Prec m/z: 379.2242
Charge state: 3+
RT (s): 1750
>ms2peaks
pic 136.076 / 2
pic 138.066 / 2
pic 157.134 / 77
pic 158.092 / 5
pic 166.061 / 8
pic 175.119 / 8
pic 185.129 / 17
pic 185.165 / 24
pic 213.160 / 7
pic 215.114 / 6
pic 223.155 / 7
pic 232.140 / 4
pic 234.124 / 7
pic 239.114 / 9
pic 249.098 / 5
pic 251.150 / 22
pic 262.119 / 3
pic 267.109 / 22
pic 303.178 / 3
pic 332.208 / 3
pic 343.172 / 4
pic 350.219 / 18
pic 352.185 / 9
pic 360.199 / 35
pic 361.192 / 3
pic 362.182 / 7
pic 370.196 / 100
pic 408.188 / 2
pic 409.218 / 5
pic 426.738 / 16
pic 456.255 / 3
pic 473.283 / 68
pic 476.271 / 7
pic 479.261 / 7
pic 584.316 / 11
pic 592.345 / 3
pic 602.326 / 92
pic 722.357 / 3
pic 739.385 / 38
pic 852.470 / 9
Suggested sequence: ALVLHELGAGR (confidence 99%)
Formula: C50H86N16O14 | Mass error: -0.2 ppm | Intensity explained: 93% | Backbone bonds with an ion: 9 of 10 | Protein: Thymidine phosphorylase (TYMP, P19971) | Protein positions: 398-408 | Stretches of unproven order: A1-L2
Peak annotations:
y1 +R	175.119
y2 +G	232.140
y3 +A	303.178
y4 +G	360.199
y5 +L	473.283
y6 +E	602.326
y7 +H	739.385
y7^2	370.196
y8 +L	852.470
y8^2	426.738
y9^2 +V	476.271
b2 +AL	185.129
y1-17	158.092
y2-17	215.114
y4-17	343.172
y5-17	456.255
y6-18	584.316
y7-17	722.357
y7-18^2	361.192
a2	157.134
int. LV-28	185.165
int. LV	213.160
int. LH-28	223.155
int. HE-28	239.114
int. HE-18	249.098
int. LH	251.150
int. HE	267.109
int. VLH	350.219
int. VLHE	479.261

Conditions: The sample was taken from Homo sapiens. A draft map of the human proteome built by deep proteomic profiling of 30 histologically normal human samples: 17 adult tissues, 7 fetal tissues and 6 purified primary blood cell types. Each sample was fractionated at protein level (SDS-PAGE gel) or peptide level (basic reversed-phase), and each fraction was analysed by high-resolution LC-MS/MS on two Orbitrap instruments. Experimental condition: clinical group: histologically normal; time: adult; material: monocytes; extract: basic reversed-phase peptide fractionation; method: basic reversed-phase fractionation, LTQ Orbitrap Elite; fraction: 23. Precursors were fragmented using HCD.